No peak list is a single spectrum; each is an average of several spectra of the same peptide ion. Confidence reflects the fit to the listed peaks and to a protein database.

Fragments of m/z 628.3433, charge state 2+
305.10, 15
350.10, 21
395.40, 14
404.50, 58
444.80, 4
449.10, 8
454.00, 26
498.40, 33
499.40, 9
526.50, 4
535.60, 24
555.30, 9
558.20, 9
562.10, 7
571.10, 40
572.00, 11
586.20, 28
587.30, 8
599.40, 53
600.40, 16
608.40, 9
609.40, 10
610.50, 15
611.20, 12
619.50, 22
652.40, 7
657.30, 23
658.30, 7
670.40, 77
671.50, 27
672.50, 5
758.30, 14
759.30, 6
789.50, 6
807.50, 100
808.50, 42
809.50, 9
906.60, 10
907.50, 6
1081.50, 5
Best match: DAYVHATPLIR
How sure: secure
Other candidates: n/a
Modifications: none
Chemical formula: C57H90N16O16
Theoretical neutral mass: 1254.6721 Da
Share of listed intensity explained: 86%
Taxon: Escherichia coli
Marked peaks:
y7	807.50
y6	670.40
y7^2	404.50
y5	599.40
y7 13C	808.50
y10^2	571.10
y4	498.40
b5	586.20
y6 13C	671.50
y8^2	454.00
y9^2	535.60
b6	657.30
precursor-H2O^2	619.50
b3	350.10
y5 13C	600.40
y7-H2O^2	395.40
b7	758.30
y8	906.60
y4 13C	499.40
b5 13C	587.30
b4	449.10
b6 13C	658.30
y6-H2O	652.40
y7-H2O	789.50
b7 13C	759.30
y8 13C	907.50
b10	1081.50
y9-H2O^2	526.50
y8-H2O^2	444.80

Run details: The origin of the sample is Escherichia coli. The fragmentation method was CID. Fragment tolerance: 0.5 m/z.